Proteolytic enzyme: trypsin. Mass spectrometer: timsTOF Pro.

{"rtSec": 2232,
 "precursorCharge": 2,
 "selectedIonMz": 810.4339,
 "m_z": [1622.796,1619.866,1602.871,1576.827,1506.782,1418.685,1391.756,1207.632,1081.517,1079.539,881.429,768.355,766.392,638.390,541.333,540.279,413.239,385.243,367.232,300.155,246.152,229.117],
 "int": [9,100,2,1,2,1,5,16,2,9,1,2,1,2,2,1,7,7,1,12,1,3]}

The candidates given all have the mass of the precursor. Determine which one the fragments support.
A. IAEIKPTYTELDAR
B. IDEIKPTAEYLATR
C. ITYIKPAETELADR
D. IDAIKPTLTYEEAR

D
b and y ions with a match: 2 for A, 3 for B, 1 for C and 13 for D.

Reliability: 99%
Ions assigned:
246.15,y2
768.36,y6
881.43,y7
1079.54,y9
540.28,y9^2+
1207.63,y10
1391.76,y12
1506.78,y13
229.12,b2
300.16,b3
413.24,b4
541.33,b5
638.39,b6
385.24,a4
1619.87,parent